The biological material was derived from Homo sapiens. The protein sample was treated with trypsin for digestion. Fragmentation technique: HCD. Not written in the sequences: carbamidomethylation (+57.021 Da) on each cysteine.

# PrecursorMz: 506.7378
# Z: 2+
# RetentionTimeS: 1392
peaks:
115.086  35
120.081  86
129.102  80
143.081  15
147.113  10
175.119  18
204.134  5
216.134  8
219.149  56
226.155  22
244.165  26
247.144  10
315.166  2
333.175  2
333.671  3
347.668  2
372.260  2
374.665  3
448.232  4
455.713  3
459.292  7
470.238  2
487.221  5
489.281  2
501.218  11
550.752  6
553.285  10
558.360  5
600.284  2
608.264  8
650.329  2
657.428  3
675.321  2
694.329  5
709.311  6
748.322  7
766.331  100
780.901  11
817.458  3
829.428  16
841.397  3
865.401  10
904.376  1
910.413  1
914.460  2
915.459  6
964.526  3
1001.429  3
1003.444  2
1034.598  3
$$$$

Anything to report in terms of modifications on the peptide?
No, none.

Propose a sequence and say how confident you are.
FVGTCCLR (confidence 0.99)

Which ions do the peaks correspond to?
immonium F = 120.081 | y1 = 175.119 | a2 = 219.149 | b2 = 247.144 | y6-H2O^2 = 374.665 | y3 = 448.232 | y4 = 608.264 | y5 = 709.311 | y6-H2O = 748.322 | y6 = 766.331 | y7 = 865.401